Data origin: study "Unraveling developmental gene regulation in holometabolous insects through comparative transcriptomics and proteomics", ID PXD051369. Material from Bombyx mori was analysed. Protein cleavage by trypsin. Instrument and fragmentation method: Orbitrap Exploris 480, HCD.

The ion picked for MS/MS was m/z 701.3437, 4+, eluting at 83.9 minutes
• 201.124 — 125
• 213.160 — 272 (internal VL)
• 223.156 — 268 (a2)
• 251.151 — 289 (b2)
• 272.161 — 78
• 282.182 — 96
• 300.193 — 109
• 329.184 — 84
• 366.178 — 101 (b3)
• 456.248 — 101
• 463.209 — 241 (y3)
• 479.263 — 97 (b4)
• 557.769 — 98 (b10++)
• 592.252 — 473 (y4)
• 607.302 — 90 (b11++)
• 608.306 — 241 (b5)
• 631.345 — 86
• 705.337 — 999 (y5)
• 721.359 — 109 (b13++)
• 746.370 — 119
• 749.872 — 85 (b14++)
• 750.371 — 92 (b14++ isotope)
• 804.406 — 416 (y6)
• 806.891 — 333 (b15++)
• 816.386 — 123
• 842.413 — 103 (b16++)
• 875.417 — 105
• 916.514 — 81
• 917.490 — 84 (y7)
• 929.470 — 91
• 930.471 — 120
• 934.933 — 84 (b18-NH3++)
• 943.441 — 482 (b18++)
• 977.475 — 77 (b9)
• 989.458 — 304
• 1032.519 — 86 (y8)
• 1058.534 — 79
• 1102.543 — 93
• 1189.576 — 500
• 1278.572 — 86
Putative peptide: HIDIEPSNAHVLDGNASDLVLEC[Carbamidomethyl]QR (high)
Calculated mass: 2801.3403 Da | Matched intensity: 68% | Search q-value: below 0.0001 | Source protein: Glucosamine-6-phosphate isomerase (101746460, A0A8R2AKN6) | Taxon: Bombyx mori | Neutral mass: 2801.346 Da